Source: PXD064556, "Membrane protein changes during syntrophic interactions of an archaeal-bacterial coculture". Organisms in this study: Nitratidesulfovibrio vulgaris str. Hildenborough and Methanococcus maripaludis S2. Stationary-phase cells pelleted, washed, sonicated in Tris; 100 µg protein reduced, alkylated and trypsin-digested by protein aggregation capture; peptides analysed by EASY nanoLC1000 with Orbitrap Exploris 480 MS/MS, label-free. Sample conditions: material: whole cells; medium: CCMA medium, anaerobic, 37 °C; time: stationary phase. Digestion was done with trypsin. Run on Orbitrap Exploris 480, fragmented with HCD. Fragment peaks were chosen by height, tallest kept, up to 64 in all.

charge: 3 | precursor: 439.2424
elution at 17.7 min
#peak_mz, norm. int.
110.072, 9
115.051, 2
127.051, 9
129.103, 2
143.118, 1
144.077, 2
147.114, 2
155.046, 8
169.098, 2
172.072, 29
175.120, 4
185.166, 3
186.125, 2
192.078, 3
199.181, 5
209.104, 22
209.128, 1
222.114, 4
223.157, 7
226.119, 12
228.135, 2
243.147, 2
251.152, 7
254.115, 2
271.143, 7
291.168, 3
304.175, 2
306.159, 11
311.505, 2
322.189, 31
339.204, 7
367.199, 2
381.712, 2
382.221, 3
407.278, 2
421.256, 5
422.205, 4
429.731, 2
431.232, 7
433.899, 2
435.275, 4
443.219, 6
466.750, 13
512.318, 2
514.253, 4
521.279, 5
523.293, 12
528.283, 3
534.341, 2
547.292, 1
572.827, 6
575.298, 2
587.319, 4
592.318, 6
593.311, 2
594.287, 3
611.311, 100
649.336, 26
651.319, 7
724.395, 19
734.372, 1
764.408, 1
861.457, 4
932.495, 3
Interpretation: GNVLAHIPAHMR
Est. probability: 0.99
Molecular formula: C57H94N20O14S
Calculated mass: 1314.6979 Da
Matched intensity: 73%
Cleavages seen: 10 of 11
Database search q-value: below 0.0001
Protein's organism: Nitratidesulfovibrio vulgaris
Measured neutral mass: 1314.705 Da
Stretches of unproven order: G1-N2
Fragment matches:
mz,ion
110.072,immonium H
144.077,a_2
155.046,b_2-NH3
169.098,int. PA
172.072,b_2
175.120,y_1
209.104,int. AH
222.114,y_3^2
223.157,int. HI-CO
243.147,a_3
251.152,int. HI
254.115,b_3-NH3
271.143,b_3
306.159,y_2
322.189,int. LAH
367.199,b_4-NH3
382.221,y_10^3
421.256,int. VLAH
431.232,y_7^2
435.275,int. LAHI
443.219,y_3
466.750,y_8^2
514.253,y_4
523.293,y_9^2
572.827,y_10^2
575.298,b_6-NH3
592.318,b_6
594.287,y_5-NH3
611.311,y_5
724.395,y_6
861.457,y_7
932.495,y_8
Another precursor seems to contribute: GGLGAVMGSK/2 at m/z 438.74, with b_2 115.051, y_1 147.114, b_3 228.135, y_3 291.168, y_5 521.279, y_7 649.336